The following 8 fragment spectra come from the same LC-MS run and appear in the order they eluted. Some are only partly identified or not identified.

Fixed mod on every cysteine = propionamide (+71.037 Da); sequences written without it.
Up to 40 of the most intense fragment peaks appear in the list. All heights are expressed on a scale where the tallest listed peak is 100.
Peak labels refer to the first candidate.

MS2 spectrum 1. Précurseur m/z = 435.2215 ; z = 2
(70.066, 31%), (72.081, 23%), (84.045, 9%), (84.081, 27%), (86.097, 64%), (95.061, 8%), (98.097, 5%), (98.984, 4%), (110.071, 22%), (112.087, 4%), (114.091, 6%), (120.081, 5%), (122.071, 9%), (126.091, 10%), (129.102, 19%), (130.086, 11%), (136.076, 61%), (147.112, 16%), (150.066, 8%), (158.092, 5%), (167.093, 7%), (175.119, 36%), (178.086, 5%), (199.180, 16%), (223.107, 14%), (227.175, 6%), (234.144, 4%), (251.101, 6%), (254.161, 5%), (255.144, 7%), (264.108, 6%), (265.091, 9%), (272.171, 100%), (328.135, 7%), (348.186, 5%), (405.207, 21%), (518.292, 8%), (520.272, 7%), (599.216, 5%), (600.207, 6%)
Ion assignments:
y1 +K 147.112
y2 +S 234.144
y3 +N 348.186
y5 +TA 520.272
b2 +YS 251.101
y1-H2O 129.102
y1-NH3 130.086
a2 223.107
imm V 72.081
imm K-NH3 84.081
imm Y 136.076
Shortlist:
1. YSVTANSK: 80%
Neutral mass: 868.428 Da

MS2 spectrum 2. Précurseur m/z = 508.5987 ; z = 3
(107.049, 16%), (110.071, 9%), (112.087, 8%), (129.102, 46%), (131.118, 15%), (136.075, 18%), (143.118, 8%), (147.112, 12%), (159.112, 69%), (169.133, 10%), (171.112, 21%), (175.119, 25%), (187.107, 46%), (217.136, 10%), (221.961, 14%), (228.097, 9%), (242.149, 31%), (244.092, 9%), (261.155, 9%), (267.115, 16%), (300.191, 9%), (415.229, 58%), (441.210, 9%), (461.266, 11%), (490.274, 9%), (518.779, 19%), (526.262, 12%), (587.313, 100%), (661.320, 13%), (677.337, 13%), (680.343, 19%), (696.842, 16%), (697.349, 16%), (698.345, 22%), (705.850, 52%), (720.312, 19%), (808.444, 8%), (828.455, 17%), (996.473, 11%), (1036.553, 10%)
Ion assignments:
y1 +K 147.112
y3 +GG 261.155
y5 +PG 415.229
y7 +HQ 680.343
y8 +K 808.444
y9++ +L 461.266
y10 +N[+0.9840] 1036.553
y10++ 518.779
y13++ +STE 677.337
y14++ +G 705.850
b2 +IG 171.112
y1-H2O 129.102
y2-NH3 187.107
y6-NH3 526.262
y14-H2O++ 696.842
a2 143.118
imm H 110.071
y14-H2O++ iso1 697.349
Shortlist:
1. IGSTEN[+0.9840]LKHQPGGGK: 99%
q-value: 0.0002; Neutral mass: 1522.774 Da

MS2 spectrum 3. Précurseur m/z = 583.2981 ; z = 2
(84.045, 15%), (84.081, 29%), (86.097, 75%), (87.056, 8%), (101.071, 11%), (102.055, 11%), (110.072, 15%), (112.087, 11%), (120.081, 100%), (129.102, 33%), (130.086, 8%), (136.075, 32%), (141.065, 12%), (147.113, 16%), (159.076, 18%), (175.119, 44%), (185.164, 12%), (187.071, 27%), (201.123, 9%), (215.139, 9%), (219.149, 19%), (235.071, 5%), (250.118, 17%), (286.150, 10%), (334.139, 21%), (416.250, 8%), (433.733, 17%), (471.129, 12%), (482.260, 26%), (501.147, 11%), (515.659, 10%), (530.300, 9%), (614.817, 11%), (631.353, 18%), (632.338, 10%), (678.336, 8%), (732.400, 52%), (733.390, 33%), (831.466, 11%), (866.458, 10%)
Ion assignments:
y1 +R 175.119
y4 +VQQ 530.300
y5 +T 631.353
y6 +T 732.400
y7 +V 831.466
b2 +GE 187.071
b3 +F 334.139
y2-NH3 286.150
a2 159.076
imm E-H2O 84.045
imm Q 101.071
imm E 102.055
imm R-NH3 112.087
imm F 120.081
Shortlist:
1. GEFVTTVQQR via the M+1 peak: 90%
Neutral mass: 1164.582 Da (M+1 peak)

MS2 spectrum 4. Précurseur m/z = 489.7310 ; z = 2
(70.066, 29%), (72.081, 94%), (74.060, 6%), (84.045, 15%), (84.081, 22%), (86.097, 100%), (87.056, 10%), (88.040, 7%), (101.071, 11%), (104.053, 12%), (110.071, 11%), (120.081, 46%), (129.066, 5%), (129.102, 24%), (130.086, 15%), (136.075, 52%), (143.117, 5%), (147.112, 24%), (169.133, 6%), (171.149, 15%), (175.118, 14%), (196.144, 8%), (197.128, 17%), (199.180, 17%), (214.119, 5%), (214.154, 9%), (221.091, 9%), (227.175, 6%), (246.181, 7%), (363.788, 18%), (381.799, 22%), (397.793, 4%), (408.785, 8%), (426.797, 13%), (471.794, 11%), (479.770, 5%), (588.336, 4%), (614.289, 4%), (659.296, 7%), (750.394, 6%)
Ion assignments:
y1 +R 175.118
y4 +YCF 659.296
b2 +YG 221.091
imm V 72.081
imm F 120.081
imm Y 136.075
Shortlist:
1. YGVYCFR: 40%
Neutral mass: 977.447 Da

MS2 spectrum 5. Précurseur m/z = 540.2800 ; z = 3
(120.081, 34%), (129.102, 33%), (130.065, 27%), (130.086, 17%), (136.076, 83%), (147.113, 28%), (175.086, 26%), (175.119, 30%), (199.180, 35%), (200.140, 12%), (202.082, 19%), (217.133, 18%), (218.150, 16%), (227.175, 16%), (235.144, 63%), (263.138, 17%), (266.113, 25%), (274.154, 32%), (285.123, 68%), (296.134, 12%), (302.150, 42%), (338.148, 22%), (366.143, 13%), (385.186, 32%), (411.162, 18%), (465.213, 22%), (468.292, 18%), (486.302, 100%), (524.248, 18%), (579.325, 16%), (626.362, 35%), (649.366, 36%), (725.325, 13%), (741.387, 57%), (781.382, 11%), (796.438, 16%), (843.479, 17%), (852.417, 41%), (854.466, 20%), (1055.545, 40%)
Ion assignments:
y1 +K 147.113
y2 +A 218.150
y4 +HI 468.292
y6 +GT 626.362
y7 +D 741.387
y8 +I 854.466
y10 +SN 1055.545
b2 +VW[+15.9949] 302.150
b3 +Y 465.213
y1-H2O 129.102
y1-NH3 130.086
y2-H2O 200.140
a2 274.154
internal GTH 296.134
internal DGTH 411.162
imm Y 136.076
Shortlist:
1. VW[+15.9949]YVSNIDGTHIAK: 75%
Neutral mass: 1617.818 Da

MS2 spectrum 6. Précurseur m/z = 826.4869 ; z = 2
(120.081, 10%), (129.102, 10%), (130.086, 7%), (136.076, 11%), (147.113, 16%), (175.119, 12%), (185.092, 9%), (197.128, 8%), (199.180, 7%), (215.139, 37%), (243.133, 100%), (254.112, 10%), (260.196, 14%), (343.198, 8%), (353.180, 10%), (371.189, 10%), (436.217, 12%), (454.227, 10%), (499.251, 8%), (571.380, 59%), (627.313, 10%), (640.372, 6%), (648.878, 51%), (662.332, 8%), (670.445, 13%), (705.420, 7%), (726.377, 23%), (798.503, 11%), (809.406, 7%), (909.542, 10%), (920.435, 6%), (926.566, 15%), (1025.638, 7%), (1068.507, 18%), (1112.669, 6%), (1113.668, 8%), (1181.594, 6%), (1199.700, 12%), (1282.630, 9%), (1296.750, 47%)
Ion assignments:
y1 +K 147.113
y2 +I 260.196
y5 +PTI 571.380
y6 +V 670.445
y7 +Q 798.503
y8 +Q 926.566
y9 +V 1025.638
y10 +S 1112.669
y11 +S 1199.700
y12 +P 1296.750
y12++ 648.878
y13++ +I 705.420
b2 +IE 243.133
y1-H2O 129.102
y1-NH3 130.086
y8-NH3 909.542
a2 215.139
internal PS 185.092
internal VP 197.128
internal PSSV 371.189
internal PSSVQ 499.251
internal PSSVQQ 627.313
y10 iso1 1113.668
Shortlist:
1. IEIPSSVQQVPTIIK: 99%
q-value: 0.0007; Neutral mass: 1650.959 Da; Termini: one end was not made by the enzyme

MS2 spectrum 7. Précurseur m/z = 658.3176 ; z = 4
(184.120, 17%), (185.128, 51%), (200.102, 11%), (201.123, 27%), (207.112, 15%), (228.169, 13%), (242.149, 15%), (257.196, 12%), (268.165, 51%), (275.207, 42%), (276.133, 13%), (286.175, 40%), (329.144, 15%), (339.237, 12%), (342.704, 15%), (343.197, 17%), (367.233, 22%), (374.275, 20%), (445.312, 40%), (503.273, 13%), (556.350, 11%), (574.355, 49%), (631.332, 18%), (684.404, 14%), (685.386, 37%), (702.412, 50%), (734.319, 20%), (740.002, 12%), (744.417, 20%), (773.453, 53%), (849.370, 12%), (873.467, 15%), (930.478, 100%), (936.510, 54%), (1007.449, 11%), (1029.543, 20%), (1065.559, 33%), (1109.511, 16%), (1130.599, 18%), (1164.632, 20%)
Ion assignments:
y2 +KK 275.207
y3 +V 374.275
y4 +A 445.312
y5 +E 574.355
y6 +Q 702.412
y7 +A 773.453
y8 +Y 936.510
y9 +E 1065.559
y10 +V 1164.632
b2 +AI 185.128
b3 +T 286.175
y2-H2O 257.196
y6-H2O 684.404
y6-NH3 685.386
y6-H2O++ 342.704
y6-NH3++ 343.197
b3-H2O 268.165
b4-H2O 367.233
internal AQ 200.102
internal TV 201.123
internal VK 228.169
internal FQ 276.133
internal AQE 329.144
Shortlist:
1. AITVFSPDGHLFQVEYAQEAVKK + an iron(III) ion in place of three protons (+52.911 Da) (site open): 90%
Neutral mass: 2629.241 Da

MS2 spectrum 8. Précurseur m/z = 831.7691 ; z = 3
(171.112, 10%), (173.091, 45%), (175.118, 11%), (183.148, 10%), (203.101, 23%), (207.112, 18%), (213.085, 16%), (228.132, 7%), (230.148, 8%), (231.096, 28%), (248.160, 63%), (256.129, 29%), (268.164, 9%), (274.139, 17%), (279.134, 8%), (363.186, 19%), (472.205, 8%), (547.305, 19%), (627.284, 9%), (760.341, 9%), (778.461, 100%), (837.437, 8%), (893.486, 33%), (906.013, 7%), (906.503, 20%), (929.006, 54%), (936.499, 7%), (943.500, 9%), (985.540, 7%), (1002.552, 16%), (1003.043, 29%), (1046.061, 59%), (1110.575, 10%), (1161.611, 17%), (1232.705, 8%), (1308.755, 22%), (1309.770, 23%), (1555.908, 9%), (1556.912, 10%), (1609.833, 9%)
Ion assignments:
y2 +TK 248.160
y3 +D 363.186
y5 +AL 547.305
y11 1232.705
y14 +PIL 1555.908
y14++ 778.461
y16++ +S[+27.9949]D 893.486
y17++ +A 929.006
y19++ +SF 1046.061
y20++ +E 1110.575
b2 +TA 173.091
b3 +T 274.139
y2-H2O 230.148
b3-H2O 256.129
b5-H2O 472.205
internal VA 171.112
internal TE-CO 203.101
internal DP 213.085
internal TE 231.096
internal PVA 268.164
y14 iso1 1556.912
Shortlist:
1. TATESFAS[+27.9949]DPILYRPVAVALDTK: 90%
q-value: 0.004; Neutral mass: 2492.285 Da

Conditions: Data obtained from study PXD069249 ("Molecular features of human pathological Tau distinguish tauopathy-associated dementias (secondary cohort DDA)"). The sample analysed here came from Homo sapiens. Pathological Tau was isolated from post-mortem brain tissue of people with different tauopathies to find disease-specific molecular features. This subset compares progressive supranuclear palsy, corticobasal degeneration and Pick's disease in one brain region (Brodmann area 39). Sample details: material: brain tissue, Brodmann area 39; extract: sarkosyl-insoluble fraction; clinical group: corticobasal degeneration. Protein digestion was performed with trypsin. The fragmentation method was HCD, and the measurements were made on Q Exactive HF.